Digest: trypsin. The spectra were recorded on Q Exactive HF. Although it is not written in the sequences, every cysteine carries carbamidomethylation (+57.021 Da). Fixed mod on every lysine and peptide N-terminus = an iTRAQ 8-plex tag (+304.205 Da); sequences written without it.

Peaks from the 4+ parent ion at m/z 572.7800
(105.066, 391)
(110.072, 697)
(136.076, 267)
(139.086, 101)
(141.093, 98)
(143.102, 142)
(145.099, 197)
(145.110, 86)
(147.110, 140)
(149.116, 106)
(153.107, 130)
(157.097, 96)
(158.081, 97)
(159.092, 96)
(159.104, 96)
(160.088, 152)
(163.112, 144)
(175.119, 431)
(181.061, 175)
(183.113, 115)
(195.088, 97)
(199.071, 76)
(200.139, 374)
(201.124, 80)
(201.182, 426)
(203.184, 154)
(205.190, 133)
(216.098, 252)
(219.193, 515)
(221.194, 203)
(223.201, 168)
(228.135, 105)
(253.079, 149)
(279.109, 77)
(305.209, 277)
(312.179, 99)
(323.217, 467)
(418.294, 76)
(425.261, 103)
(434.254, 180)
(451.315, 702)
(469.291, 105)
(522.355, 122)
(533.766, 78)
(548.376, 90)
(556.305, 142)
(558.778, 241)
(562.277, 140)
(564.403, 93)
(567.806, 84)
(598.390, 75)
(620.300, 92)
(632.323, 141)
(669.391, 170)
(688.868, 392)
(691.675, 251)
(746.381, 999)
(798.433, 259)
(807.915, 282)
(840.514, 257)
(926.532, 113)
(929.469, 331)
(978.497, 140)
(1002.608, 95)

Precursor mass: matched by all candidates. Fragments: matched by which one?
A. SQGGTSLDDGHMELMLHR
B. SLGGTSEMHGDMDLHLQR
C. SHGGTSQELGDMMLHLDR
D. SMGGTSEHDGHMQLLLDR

Selected: A, SQGGTSLDDGHMELMLHR.

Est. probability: 0.99
Labelled peaks: 175.119: y1+; 312.179: y2+; 425.261: y3+; 556.305: y4+; 669.391: y5+; 798.433: y6+; 929.469: y7+; 533.766: y8++; 562.277: y9++; 110.072: immonium H